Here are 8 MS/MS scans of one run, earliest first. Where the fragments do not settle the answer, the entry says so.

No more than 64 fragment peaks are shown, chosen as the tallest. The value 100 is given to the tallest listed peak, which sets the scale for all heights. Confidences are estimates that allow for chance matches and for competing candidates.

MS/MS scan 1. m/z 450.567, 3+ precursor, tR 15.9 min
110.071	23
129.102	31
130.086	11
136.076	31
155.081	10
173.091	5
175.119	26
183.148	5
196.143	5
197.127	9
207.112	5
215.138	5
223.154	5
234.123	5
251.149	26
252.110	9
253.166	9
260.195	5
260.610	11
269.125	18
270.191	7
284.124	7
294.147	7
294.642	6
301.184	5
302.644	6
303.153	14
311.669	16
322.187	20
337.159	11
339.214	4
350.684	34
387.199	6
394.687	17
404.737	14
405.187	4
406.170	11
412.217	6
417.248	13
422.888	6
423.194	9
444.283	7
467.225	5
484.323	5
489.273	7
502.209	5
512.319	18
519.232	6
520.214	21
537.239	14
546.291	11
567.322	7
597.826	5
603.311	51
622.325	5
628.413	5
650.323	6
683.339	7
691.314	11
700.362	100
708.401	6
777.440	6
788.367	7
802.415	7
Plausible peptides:
1. (+42.01)-KDHNIPGELER: leaning, 70%
Peak assignments:
110.071	23	imm(H)
129.102	31	?
130.086	11	?
136.076	31	?
155.081	10	internal PG
173.091	5	?
175.119	26	y1
183.148	5	?
196.143	5	?
197.127	9	?
207.112	5	?
215.138	5	?
223.154	5	?
234.123	5	?
251.149	26	?
252.110	9	internal HN
253.166	9	?
260.195	5	?
260.610	11	b4-NH3++
269.125	18	b4++
270.191	7	?
284.124	7	internal PGE
294.147	7	?
294.642	6	?
301.184	5	?
302.644	6	?
303.153	14	?
311.669	16	?
322.187	20	?
337.159	11	?
339.214	4	?
350.684	34	y6++
387.199	6	?
394.687	17	?
404.737	14	?
405.187	4	b3-H2O
406.170	11	b3-NH3
412.217	6	?
417.248	13	y3
422.888	6	?
423.194	9	b3
444.283	7	?
467.225	5	b8++
484.323	5	?
489.273	7	?
502.209	5	?
512.319	18	?
519.232	6	b4-H2O
520.214	21	b4-NH3
537.239	14	b4
546.291	11	y4
567.322	7	?
597.826	5	?
603.311	51	y5
622.325	5	?
628.413	5	?
650.323	6	b5
683.339	7	y6-NH3
691.314	11	?
700.362	100	y6
708.401	6	?
777.440	6	?
788.367	7	?
802.415	7	?

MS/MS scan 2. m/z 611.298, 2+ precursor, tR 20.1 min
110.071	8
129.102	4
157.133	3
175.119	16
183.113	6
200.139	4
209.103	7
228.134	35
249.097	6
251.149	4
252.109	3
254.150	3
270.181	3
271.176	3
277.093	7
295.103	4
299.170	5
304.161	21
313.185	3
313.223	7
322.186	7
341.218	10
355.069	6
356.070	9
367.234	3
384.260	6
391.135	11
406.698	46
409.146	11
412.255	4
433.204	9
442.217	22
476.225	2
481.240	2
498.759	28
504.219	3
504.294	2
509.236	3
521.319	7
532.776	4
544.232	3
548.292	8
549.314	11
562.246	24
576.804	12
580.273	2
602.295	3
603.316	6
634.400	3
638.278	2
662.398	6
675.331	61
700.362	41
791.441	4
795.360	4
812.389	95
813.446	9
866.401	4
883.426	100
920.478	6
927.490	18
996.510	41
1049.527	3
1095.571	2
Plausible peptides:
1. (+42.01)-DHNIPGELER: leaning, 80%
Peak assignments:
110.071	8	imm(H)
129.102	4	?
157.133	3	?
175.119	16	y1
183.113	6	?
200.139	4	?
209.103	7	?
228.134	35	?
249.097	6	?
251.149	4	?
252.109	3	?
254.150	3	?
270.181	3	?
271.176	3	?
277.093	7	b2-H2O
295.103	4	b2
299.170	5	?
304.161	21	y2
313.185	3	?
313.223	7	?
322.186	7	?
341.218	10	?
355.069	6	?
356.070	9	?
367.234	3	?
384.260	6	?
391.135	11	b3-H2O
406.698	46	?
409.146	11	b3
412.255	4	?
433.204	9	?
442.217	22	?
476.225	2	?
481.240	2	?
498.759	28	?
504.219	3	b4-H2O
504.294	2	?
509.236	3	?
521.319	7	?
532.776	4	y9++
544.232	3	?
548.292	8	?
549.314	11	?
562.246	24	?
576.804	12	?
580.273	2	?
602.295	3	precursor-H2O++
603.316	6	?
634.400	3	?
638.278	2	?
662.398	6	?
675.331	61	?
700.362	41	y6
791.441	4	?
795.360	4	?
812.389	95	?
813.446	9	y7
866.401	4	?
883.426	100	?
920.478	6	?
927.490	18	y8
996.510	41	?
1049.527	3	?
1095.571	2	?

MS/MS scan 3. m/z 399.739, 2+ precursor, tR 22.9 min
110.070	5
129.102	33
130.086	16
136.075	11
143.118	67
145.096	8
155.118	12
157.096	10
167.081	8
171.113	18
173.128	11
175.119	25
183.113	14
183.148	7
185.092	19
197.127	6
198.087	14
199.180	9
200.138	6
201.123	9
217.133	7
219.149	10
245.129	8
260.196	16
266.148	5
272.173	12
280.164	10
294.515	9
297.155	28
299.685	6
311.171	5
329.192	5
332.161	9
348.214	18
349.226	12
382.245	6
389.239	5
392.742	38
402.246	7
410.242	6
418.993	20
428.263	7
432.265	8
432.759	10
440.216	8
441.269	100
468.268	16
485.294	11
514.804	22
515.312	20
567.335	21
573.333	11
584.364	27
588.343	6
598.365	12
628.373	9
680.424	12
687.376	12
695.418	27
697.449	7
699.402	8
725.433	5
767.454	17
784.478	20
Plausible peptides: no peptide assigned

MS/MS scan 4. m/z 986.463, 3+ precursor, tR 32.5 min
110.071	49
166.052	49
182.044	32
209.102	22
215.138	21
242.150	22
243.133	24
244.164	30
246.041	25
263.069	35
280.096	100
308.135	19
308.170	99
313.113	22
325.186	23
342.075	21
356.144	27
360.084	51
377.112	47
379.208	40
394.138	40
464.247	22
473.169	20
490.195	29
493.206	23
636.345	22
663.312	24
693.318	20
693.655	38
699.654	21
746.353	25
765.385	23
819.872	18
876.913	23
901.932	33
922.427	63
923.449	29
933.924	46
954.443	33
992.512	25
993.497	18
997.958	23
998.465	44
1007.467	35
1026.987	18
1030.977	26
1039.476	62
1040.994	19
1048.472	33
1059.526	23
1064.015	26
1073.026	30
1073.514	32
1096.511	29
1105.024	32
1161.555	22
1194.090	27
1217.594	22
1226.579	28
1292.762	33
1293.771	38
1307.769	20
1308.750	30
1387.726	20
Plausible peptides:
1. VAHAKEENLSMHQM(+31.99)LDQTLLELNNM(+15.99): tentative, 50%
2. VAHAKEENLSM(+31.99)HQMLDQTLLELNNM(+15.99): doubtful, 35%
Peak assignments for the leading candidate:
110.071	49	imm(H)
166.052	49	y1
182.044	32	?
209.102	22	internal AH
215.138	21	internal TL
242.150	22	?
243.133	24	internal LE
244.164	30	?
246.041	25	?
263.069	35	y2-NH3
280.096	100	y2
308.135	19	?
308.170	99	b3
313.113	22	?
325.186	23	?
342.075	21	?
356.144	27	?
360.084	51	?
377.112	47	y3-NH3
379.208	40	b4
394.138	40	y3
464.247	22	?
473.169	20	?
490.195	29	y4-NH3
493.206	23	?
636.345	22	b6
663.312	24	?
693.318	20	?
693.655	38	?
699.654	21	?
746.353	25	?
765.385	23	b7
819.872	18	b14++
876.913	23	?
901.932	33	?
922.427	63	?
923.449	29	?
933.924	46	b16++
954.443	33	?
992.512	25	b9
993.497	18	?
997.958	23	b17++
998.465	44	b17++ iso1
1007.467	35	?
1026.987	18	?
1030.977	26	y17-H2O++
1039.476	62	b18-H2O++
1040.994	19	?
1048.472	33	b18++
1059.526	23	?
1064.015	26	?
1073.026	30	?
1073.514	32	y9-H2O
1096.511	29	b19-NH3++
1105.024	32	b19++
1161.555	22	b20++
1194.090	27	?
1217.594	22	?
1226.579	28	?
1292.762	33	?
1293.771	38	?
1307.769	20	?
1308.750	30	?
1387.726	20	?

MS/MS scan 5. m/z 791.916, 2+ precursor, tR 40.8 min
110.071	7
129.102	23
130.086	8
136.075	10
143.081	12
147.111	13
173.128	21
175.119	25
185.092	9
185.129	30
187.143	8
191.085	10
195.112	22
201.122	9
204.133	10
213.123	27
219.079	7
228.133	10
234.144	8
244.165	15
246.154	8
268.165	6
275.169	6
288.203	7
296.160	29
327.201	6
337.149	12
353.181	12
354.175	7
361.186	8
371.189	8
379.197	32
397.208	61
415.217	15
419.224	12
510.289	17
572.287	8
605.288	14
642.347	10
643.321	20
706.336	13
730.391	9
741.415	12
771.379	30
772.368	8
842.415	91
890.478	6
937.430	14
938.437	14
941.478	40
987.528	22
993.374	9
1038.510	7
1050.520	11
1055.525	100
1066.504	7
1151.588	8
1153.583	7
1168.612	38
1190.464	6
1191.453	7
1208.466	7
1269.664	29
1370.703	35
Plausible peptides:
1. (+26.02)-VSTTLNVAQAYYAR: fairly confident, 85%
Modified residues: an acetaldehyde adduct on the N-terminus | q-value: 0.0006 | Taxon: Mus musculus | Order not fixed by the main ion series: V1-S2
Peak assignments:
110.071	7	?
129.102	23	?
130.086	8	?
136.075	10	imm(Y)
143.081	12	?
147.111	13	?
173.128	21	?
175.119	25	y1
185.092	9	?
185.129	30	a2
187.143	8	?
191.085	10	?
195.112	22	b2-H2O
201.122	9	?
204.133	10	?
213.123	27	b2
219.079	7	?
228.133	10	internal LN
234.144	8	?
244.165	15	?
246.154	8	y2
268.165	6	?
275.169	6	?
288.203	7	?
296.160	29	b3-H2O
327.201	6	internal LNV
337.149	12	?
353.181	12	?
354.175	7	?
361.186	8	?
371.189	8	?
379.197	32	?
397.208	61	b4-H2O
415.217	15	b4
419.224	12	?
510.289	17	b5-H2O
572.287	8	y4
605.288	14	?
642.347	10	b6
643.321	20	y5
706.336	13	?
730.391	9	?
741.415	12	b7
771.379	30	y6
772.368	8	?
842.415	91	y7
890.478	6	?
937.430	14	?
938.437	14	?
941.478	40	y8
987.528	22	?
993.374	9	?
1038.510	7	y9-NH3
1050.520	11	?
1055.525	100	y9
1066.504	7	?
1151.588	8	y10-NH3
1153.583	7	?
1168.612	38	y10
1190.464	6	?
1191.453	7	?
1208.466	7	?
1269.664	29	y11
1370.703	35	y12

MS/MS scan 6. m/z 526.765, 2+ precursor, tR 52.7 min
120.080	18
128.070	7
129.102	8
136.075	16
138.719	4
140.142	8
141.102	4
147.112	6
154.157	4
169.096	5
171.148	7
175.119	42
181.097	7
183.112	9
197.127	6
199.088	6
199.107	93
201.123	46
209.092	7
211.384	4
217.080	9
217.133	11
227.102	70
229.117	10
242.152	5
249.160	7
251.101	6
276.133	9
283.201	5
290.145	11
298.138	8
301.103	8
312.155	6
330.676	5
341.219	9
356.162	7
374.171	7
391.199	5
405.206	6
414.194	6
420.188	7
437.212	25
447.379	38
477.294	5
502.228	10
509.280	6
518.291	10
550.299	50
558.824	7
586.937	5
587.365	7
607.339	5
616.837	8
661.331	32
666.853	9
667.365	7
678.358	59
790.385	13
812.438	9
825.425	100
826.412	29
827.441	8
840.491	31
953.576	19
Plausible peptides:
1. KFDNRESR selected as M+1: doubtful, 30%
2. M(+15.99)SAPVIFDR selected as M+1: doubtful, 10%
Peak assignments for the leading candidate:
120.080	18	imm(F)
128.070	7	?
129.102	8	?
136.075	16	?
138.719	4	?
140.142	8	?
141.102	4	?
147.112	6	?
154.157	4	?
169.096	5	?
171.148	7	?
175.119	42	y1
181.097	7	?
183.112	9	?
197.127	6	?
199.088	6	?
199.107	93	?
201.123	46	?
209.092	7	?
211.384	4	?
217.080	9	?
217.133	11	?
227.102	70	?
229.117	10	?
242.152	5	?
249.160	7	?
251.101	6	?
276.133	9	?
283.201	5	?
290.145	11	?
298.138	8	?
301.103	8	?
312.155	6	?
330.676	5	?
341.219	9	?
356.162	7	?
374.171	7	b3-NH3
391.199	5	b3
405.206	6	?
414.194	6	?
420.188	7	?
437.212	25	?
447.379	38	?
477.294	5	?
502.228	10	?
509.280	6	?
518.291	10	?
550.299	50	?
558.824	7	?
586.937	5	?
587.365	7	?
607.339	5	?
616.837	8	?
661.331	32	b5
666.853	9	?
667.365	7	?
678.358	59	?
790.385	13	b6
812.438	9	?
825.425	100	?
826.412	29	?
827.441	8	?
840.491	31	?
953.576	19	?

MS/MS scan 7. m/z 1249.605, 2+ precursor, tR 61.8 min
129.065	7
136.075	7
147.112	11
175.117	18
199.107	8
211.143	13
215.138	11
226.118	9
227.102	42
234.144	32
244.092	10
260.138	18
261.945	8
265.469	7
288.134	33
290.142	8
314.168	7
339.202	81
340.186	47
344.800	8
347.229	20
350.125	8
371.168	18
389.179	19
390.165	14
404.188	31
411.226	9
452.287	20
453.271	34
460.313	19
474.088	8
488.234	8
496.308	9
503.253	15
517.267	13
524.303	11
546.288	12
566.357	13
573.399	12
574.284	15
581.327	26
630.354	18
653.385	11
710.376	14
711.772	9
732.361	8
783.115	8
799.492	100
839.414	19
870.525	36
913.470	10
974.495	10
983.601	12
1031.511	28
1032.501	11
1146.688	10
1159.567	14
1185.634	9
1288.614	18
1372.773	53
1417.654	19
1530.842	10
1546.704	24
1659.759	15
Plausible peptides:
1. (+26.02)-IAQLEEELEEEQGNTELINDR: fairly confident, 90%
Modified residues: an acetaldehyde adduct on the N-terminus | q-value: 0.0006 | Taxon: Mus musculus | Order not fixed by the main ion series: I1-A2, N14-E16
Peak assignments:
129.065	7	?
136.075	7	?
147.112	11	?
175.117	18	y1
199.107	8	?
211.143	13	b2
215.138	11	?
226.118	9	?
227.102	42	?
234.144	32	?
244.092	10	?
260.138	18	?
261.945	8	?
265.469	7	?
288.134	33	?
290.142	8	y2
314.168	7	?
339.202	81	b3
340.186	47	?
344.800	8	?
347.229	20	?
350.125	8	?
371.168	18	?
389.179	19	?
390.165	14	?
404.188	31	y3
411.226	9	?
452.287	20	b4
453.271	34	?
460.313	19	?
474.088	8	?
488.234	8	?
496.308	9	?
503.253	15	?
517.267	13	y4
524.303	11	?
546.288	12	?
566.357	13	?
573.399	12	?
574.284	15	?
581.327	26	b5
630.354	18	y5
653.385	11	?
710.376	14	b6
711.772	9	?
732.361	8	?
783.115	8	?
799.492	100	?
839.414	19	b7
870.525	36	?
913.470	10	?
974.495	10	y8
983.601	12	?
1031.511	28	y9
1032.501	11	?
1146.688	10	?
1159.567	14	y10
1185.634	9	?
1288.614	18	y11
1372.773	53	?
1417.654	19	y12
1530.842	10	?
1546.704	24	y13
1659.759	15	y14

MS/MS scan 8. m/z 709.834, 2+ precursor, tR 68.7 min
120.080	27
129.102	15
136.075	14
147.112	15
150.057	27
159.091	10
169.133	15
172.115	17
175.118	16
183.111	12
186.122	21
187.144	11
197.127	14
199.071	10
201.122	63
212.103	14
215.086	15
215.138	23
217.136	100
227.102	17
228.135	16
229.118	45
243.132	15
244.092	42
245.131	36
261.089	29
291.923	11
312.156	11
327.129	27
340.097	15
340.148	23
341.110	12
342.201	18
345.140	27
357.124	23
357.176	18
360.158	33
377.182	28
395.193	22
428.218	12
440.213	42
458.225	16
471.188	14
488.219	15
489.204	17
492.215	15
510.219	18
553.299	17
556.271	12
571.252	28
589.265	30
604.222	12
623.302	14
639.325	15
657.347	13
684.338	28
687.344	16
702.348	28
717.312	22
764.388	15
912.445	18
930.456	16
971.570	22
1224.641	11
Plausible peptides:
1. MLDQTLLDLN(-17.03)EM: leaning, 75%
Peak assignments:
120.080	27	?
129.102	15	?
136.075	14	?
147.112	15	?
150.057	27	y1
159.091	10	?
169.133	15	?
172.115	17	?
175.118	16	?
183.111	12	?
186.122	21	?
187.144	11	?
197.127	14	?
199.071	10	?
201.122	63	?
212.103	14	?
215.086	15	?
215.138	23	?
217.136	100	a2
227.102	17	?
228.135	16	?
229.118	45	?
243.132	15	?
244.092	42	?
245.131	36	b2
261.089	29	y2-H2O
291.923	11	?
312.156	11	?
327.129	27	internal DQT-H2O
340.097	15	?
340.148	23	internal LN(-17.03)E
341.110	12	?
342.201	18	internal LLD
345.140	27	internal DQT
357.124	23	?
357.176	18	internal LDQ
360.158	33	b3
377.182	28	?
395.193	22	?
428.218	12	?
440.213	42	?
458.225	16	internal LDQT
471.188	14	b4-NH3
488.219	15	b4
489.204	17	y4
492.215	15	?
510.219	18	?
553.299	17	?
556.271	12	?
571.252	28	b5-H2O
589.265	30	b5
604.222	12	y5
623.302	14	?
639.325	15	?
657.347	13	?
684.338	28	b6-H2O
687.344	16	?
702.348	28	b6
717.312	22	y6
764.388	15	?
912.445	18	b8-H2O
930.456	16	b8
971.570	22	?
1224.641	11	?

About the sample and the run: The sample originates from Mus musculus. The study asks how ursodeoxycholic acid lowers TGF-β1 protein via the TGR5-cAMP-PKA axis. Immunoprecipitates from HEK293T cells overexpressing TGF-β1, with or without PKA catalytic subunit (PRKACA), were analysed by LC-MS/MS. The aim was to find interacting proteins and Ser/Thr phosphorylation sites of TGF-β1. Digestion of the proteins employed trypsin. Mass spectrometer: Orbitrap Fusion Lumos. Fragmentation method: HCD.